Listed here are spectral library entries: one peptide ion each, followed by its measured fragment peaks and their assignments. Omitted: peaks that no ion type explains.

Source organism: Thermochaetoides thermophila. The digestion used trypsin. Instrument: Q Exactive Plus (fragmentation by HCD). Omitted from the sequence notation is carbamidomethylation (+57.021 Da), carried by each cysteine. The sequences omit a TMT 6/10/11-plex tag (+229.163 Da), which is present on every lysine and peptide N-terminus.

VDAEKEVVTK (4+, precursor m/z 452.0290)
102.055 (7%) = immonium E, 230.170 (33%) = tag ion,
239.165 (3%) = y2++, 301.243 (3%) = a1,
329.237 (7%) = b1, 376.275 (32%) = y1,
444.265 (13%) = b2, 459.314 (2%) = y2-H2O,
477.322 (64%) = y2, 487.306 (17%) = a3,
492.301 (7%) = b5-H2O++, 501.304 (44%) = b5++,
515.302 (20%) = b3, 558.382 (4%) = y3-H2O,
565.825 (100%) = b6++, 576.391 (31%) = y3,
606.353 (4%) = b7-H2O++, 615.360 (25%) = b7++,
644.342 (4%) = b4, 664.893 (3%) = b8++,
675.460 (4%) = y4
Assignment confidence: confident

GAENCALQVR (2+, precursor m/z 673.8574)
112.087 (8%) = immonium R-NH3, 158.092 (19%) = y1-NH3,
175.119 (71%) = y1, 230.170 (62%) = tag ion,
257.161 (16%) = y2-NH3, 259.196 (6%) = a1,
274.187 (8%) = y2, 287.191 (13%) = b1,
330.233 (12%) = a2, 358.229 (15%) = b2,
385.220 (11%) = y3-NH3, 402.250 (8%) = y3,
459.275 (10%) = a3, 487.271 (28%) = b3,
515.330 (7%) = y4, 586.367 (9%) = y5,
601.312 (19%) = b4, 664.848 (16%) = p-H2O++,
665.345 (33%) = p-NH3++, 733.347 (12%) = a5,
746.401 (15%) = y6, 761.344 (33%) = b5,
804.390 (16%) = a6, 832.383 (100%) = b6,
843.414 (8%) = y7-NH3, 860.441 (39%) = y7,
917.473 (20%) = a7, 945.465 (75%) = b7,
989.486 (20%) = y8, 1045.529 (15%) = a8,
1060.521 (22%) = y9, 1073.524 (58%) = b8
Assignment confidence: confident

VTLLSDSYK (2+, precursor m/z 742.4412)
136.075 (5%) = immonium Y, 215.139 (3%) = int(TL),
230.170 (100%) = tag ion, 301.243 (40%) = a1,
329.238 (61%) = b1, 376.275 (45%) = y1,
402.290 (3%) = a2, 412.274 (4%) = b2-H2O,
430.285 (41%) = b2, 515.375 (12%) = a3,
525.357 (7%) = b3-H2O, 539.338 (15%) = y2,
543.369 (52%) = b3, 608.355 (3%) = y3-H2O,
626.370 (97%) = y3, 628.459 (5%) = a4,
656.453 (46%) = b4, 723.385 (3%) = y4-H2O,
724.377 (2%) = y4-NH3, 733.437 (26%) = p-H2O++,
810.416 (4%) = y5-H2O, 828.429 (69%) = y5,
840.503 (3%) = b6-H2O, 858.512 (69%) = b6,
917.551 (2%) = a7, 923.502 (2%) = y6-H2O,
927.529 (2%) = b7-H2O, 941.512 (50%) = y6,
945.544 (18%) = b7, 1054.596 (25%) = y7,
1080.612 (5%) = a8, 1090.594 (4%) = b8-H2O,
1108.606 (9%) = b8, 1137.630 (4%) = y8-H2O,
1155.644 (70%) = y8
Assignment confidence: confident

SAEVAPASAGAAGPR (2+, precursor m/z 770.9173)
112.086 (2%) = immonium R-NH3, 157.108 (2%) = y1-H2O,
158.092 (2%) = y1-NH3, 175.119 (4%) = y1,
230.170 (36%) = tag ion, 255.144 (16%) = y2-NH3,
256.128 (3%) = int(PAS), 272.171 (3%) = y2,
289.207 (8%) = a1, 312.166 (18%) = y3-NH3,
317.201 (26%) = b1, 329.193 (4%) = y3,
360.244 (9%) = a2, 383.202 (8%) = y4-NH3,
384.185 (2%) = int(PASAG), 388.239 (18%) = b2,
400.228 (4%) = y4, 455.224 (3%) = int(PASAGA),
489.286 (15%) = a3, 511.261 (3%) = y6-NH3,
517.281 (73%) = b3, 528.289 (4%) = y6,
588.355 (11%) = a4, 599.325 (6%) = y7,
616.349 (56%) = b4, 659.390 (6%) = a5,
669.377 (2%) = b5-H2O, 686.357 (5%) = y8,
687.386 (81%) = b5, 757.396 (7%) = y9,
761.912 (33%) = p-H2O++, 784.437 (3%) = b6,
836.435 (3%) = y10-H2O, 837.421 (7%) = y10-NH3,
854.446 (100%) = y10, 907.471 (3%) = y11-H2O,
908.463 (4%) = y11-NH3, 924.503 (2%) = b8-H2O,
925.483 (66%) = y11, 942.509 (8%) = b8,
995.536 (2%) = b9-H2O, 1013.543 (6%) = b9,
1024.552 (45%) = y12, 1070.568 (8%) = b10,
1113.605 (4%) = a11, 1135.573 (2%) = y13-H2O,
1141.603 (14%) = b11, 1153.594 (26%) = y13,
1212.639 (16%) = b12, 1224.631 (36%) = y14,
1269.663 (10%) = b13
Assignment confidence: confident